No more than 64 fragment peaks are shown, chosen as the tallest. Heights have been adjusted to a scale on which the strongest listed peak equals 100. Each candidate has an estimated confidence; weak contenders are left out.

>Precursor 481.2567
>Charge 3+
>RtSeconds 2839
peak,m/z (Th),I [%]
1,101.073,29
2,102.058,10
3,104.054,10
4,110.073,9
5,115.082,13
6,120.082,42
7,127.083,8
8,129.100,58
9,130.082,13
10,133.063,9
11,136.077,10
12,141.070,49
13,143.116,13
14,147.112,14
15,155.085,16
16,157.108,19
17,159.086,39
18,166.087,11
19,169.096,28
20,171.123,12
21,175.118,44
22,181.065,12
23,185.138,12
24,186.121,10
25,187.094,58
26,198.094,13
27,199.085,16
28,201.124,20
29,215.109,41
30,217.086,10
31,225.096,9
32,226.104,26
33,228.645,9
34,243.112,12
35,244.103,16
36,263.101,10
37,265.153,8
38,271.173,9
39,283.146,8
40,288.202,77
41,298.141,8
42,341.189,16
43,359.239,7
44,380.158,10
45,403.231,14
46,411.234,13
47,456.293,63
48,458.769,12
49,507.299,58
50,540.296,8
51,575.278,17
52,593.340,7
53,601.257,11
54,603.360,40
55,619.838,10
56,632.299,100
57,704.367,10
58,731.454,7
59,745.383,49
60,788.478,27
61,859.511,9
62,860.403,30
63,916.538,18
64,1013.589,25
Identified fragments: y1 +R = 175.118; y2 +I = 288.202; y3 +A = 359.239; y4 +P = 456.293; y5 +F = 603.360; y6 +K = 731.454; y7 +G = 788.478; y8 +A = 859.511; y9 +G = 916.538; y9++ = 458.769; y10 +P = 1013.589; y10++ = 507.299; y1-H2O = 157.108; y2-NH3 = 271.173; y12-NH3++ = 619.838; int. PGAGK = 411.234; immonium F = 120.082
Best hit: ADQNPGAGKFPAIR (confident, 99%)
Theoretical neutral mass: 1440.7474 Da
Precursor error: +0.6 ppm
Bond coverage: 10 of 13
Neutral mass: 1440.748 Da
Stretches of unproven order: A1-N4

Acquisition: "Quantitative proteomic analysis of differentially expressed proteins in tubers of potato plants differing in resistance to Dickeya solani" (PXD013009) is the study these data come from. The sample was obtained from Solanum tuberosum. Sample details: material: tuber tissue. The proteins were cleaved with trypsin. The mass spectrometer was Q Exactive.